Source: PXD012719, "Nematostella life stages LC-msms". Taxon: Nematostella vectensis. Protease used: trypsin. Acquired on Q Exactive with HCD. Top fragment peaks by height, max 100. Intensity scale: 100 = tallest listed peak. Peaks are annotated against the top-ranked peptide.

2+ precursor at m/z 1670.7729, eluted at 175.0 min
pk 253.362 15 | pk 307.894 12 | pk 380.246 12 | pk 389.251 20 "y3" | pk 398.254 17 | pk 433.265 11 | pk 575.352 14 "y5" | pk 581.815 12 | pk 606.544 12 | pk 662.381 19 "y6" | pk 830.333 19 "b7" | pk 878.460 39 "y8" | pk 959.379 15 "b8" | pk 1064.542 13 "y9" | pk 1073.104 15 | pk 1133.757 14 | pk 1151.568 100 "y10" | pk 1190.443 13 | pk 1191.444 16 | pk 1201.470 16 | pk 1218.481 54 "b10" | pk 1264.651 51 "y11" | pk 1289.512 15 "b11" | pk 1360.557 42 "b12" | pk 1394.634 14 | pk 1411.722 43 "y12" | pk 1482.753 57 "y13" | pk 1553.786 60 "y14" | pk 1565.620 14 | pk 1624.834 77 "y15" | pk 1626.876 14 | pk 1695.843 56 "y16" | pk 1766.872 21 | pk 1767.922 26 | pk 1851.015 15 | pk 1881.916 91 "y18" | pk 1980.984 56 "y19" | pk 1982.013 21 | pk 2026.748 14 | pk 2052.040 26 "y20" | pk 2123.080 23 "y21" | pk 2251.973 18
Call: VPEC(cam)TQDEMQAAVDAAAAAFLSWSESSVLTR, 0.99
Modified residues: carbamidomethylation on C4; Formula: C142H222N38O51S2; Monoisotopic mass: 3339.5388 Da; Error: -2.2 ppm; Matched intensity: 74%; Cleavages seen: 18 of 30; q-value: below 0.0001; Protein: methylmalonate-semialdehyde dehydrogenase (CoA acylating) (NEMVEDRAFT_v1g177644, A7RGP1); Location: 67-97